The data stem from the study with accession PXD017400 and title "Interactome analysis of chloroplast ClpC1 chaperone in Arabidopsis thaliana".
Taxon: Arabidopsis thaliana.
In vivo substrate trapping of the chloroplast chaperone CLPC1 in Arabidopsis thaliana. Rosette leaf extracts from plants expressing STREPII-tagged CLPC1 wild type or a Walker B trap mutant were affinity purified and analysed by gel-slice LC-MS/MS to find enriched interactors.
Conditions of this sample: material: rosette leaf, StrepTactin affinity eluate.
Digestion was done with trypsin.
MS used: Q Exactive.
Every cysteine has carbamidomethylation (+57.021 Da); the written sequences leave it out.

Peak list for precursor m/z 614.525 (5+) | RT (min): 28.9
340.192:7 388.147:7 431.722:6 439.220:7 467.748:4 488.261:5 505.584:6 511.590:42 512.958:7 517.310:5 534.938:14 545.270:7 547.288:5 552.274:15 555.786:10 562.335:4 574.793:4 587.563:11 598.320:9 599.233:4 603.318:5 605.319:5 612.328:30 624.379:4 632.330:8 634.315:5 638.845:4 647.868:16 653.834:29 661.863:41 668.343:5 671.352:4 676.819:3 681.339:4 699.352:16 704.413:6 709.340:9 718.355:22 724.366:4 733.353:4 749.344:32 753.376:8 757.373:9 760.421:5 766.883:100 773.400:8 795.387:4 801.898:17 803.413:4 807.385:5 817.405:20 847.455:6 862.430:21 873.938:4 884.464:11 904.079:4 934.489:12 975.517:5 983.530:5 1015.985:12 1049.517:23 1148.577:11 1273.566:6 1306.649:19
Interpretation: HTEALFGKPEIVITPEGTVDSSKDEQIK
Confidence in the match: 0.99
Modifications: none
Formula: C135H218N34O47
Calculated mass: 3067.5714 Da
Intensity explained: 63%
Ions assigned: y_8++ (467.748), y_14+++ (511.590), b_14+++ (512.958), y_4 (517.310), y_15+++ (545.270), b_5 (552.274), b_10++ (555.786), y_10++ (574.793), b_11-H2O++ (603.318), b_11++ (612.328), y_5 (632.330), y_12++ (653.834), b_12++ (661.863), a_6 (671.352), b_6-H2O (681.339), b_6 (699.352), y_13-H2O++ (709.340), y_13++ (718.355), y_6 (760.421), y_14++ (766.883), y_15++ (817.405), y_7 (847.455), y_16++ (873.938), b_8 (884.464), y_8 (934.489), y_9 (1049.517), y_10 (1148.577), y_12 (1306.649)